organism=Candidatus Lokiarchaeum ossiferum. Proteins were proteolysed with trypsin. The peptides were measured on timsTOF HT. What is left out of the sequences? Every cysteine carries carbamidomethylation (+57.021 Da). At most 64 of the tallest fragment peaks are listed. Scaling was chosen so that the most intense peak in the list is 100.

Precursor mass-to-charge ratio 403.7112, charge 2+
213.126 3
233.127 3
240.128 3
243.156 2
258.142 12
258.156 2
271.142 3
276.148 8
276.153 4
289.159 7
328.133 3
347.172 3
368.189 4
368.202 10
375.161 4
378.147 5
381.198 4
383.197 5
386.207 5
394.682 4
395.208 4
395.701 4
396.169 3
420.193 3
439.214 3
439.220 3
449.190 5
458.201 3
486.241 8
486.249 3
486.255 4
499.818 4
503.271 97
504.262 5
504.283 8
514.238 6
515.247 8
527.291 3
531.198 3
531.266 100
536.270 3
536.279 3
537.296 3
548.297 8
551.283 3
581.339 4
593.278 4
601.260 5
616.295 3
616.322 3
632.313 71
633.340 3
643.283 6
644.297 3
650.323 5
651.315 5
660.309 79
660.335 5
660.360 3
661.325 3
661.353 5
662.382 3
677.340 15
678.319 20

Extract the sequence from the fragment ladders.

Precursor record: m/z 403.7112 | charge 2+ | neutral mass 805.408 Da.

y ladder from the C-terminus, baseline water + proton = 19.018:
y2 276.153: +257.135 = a gap consistent with A + W, or E + K, or R + T
y3 439.220: +163.067 = Y
y4 536.270: +97.050 = P
y? 650.323: +114.053 = tentatively N, or G + G
Mass difference, last y ion to MH+: 156.09 = R

b series read N-terminus first; origin at a proton (1.007):
b? 368.202: +367.195 = a gap of unknown composition
b? 531.266: +163.064 = Y
b? 660.309: +129.043 = E
Difference between MH+ less water and the last b ion: 128.10 = K

These singly charged ions give only part of the sequence: R<114.053>PYEK.

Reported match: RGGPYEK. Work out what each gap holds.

The gap of 114.053 is GG, calculated 114.043.
The peptide's calculated mass is 805.408 Da.

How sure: probable
Peak identities: {"243.156": "a3", "258.142": "y2-H2O", "276.153": "y2", "368.202": "b4", "439.220": "y3", "503.271": "a5", "514.238": "b5-NH3", "531.266": "b5", "536.270": "y4", "632.313": "a6", "643.283": "b6-NH3", "650.323": "y6", "660.309": "b6"}